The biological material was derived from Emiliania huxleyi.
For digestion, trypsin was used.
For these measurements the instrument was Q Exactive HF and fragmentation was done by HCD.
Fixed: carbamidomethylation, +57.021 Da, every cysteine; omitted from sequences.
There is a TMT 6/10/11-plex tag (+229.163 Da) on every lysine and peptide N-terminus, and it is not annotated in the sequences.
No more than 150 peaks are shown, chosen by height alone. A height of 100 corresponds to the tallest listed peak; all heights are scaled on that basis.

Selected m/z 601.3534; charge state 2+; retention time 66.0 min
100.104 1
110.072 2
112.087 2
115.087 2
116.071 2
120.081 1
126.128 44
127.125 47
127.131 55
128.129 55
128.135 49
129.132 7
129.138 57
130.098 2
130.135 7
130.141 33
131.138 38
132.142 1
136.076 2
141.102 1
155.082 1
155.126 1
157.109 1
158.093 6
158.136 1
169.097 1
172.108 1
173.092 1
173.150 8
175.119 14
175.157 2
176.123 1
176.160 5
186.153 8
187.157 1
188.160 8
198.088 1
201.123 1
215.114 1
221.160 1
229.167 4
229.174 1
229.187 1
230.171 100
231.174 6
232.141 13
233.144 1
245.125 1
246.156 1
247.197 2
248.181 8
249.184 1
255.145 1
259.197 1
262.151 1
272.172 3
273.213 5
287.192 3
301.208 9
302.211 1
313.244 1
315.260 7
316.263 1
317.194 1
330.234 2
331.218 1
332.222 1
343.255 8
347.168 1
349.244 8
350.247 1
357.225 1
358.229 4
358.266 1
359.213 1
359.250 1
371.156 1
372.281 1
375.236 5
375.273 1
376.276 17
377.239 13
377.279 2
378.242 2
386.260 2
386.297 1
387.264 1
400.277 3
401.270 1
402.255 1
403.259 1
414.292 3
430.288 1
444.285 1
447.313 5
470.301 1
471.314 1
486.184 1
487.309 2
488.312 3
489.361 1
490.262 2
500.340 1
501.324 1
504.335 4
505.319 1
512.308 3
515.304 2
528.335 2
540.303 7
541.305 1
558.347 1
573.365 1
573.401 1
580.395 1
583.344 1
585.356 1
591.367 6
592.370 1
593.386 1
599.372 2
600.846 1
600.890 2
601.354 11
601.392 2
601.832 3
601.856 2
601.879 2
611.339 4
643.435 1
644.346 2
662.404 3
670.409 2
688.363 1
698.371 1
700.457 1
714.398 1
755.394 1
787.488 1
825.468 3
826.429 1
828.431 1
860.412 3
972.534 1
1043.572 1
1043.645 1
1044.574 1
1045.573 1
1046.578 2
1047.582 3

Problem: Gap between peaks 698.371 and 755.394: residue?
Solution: The interval measures 57.023 and matches glycine (G), residue mass 57.021.

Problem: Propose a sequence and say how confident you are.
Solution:
1) FYASGAK | 99%

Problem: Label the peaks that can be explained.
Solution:
- tag ion, 230.171
- reporter, 129.138
- reporter, 127.131
- reporter, 128.129
- reporter, 128.135
- reporter, 127.125
- reporter, 126.128
- reporter, 131.138
- reporter, 130.141
- y1+, 376.276
- b1+, 377.239
- prec++, 601.354
- a1+, 349.244
- b2+, 540.303
- reporter, 130.135
- reporter, 129.132
- tag ion iso1, 231.174
- y4+, 591.367
- y2+, 447.313
- y3+, 504.335
- b3+, 611.339
- y6+, 825.468
- a2+, 512.308
- y5+, 662.404
- Y immonium, 136.076
- prec++ iso1, 601.856
- y1+ iso1, 377.279
- b1+ iso1, 378.242
- y3-NH3+, 487.309
- b4+, 698.371
- F immonium, 120.081
- b5+, 755.394
- b6+, 826.429
- y2-NH3+, 430.288
- a1+ iso1, 350.247
- a3+, 583.344
- reporter iso1, 132.142
- b2+ iso1, 541.305
- y4+ iso1, 592.370
- y1-NH3+, 359.250
- y1-H2O+, 358.266
Looks chimeric with: LPASDDISR (2+), giving y1+ 175.119, y2+ 262.151, y3+ 375.236, y4+ 490.262, b6+ 828.431, y8+ 860.412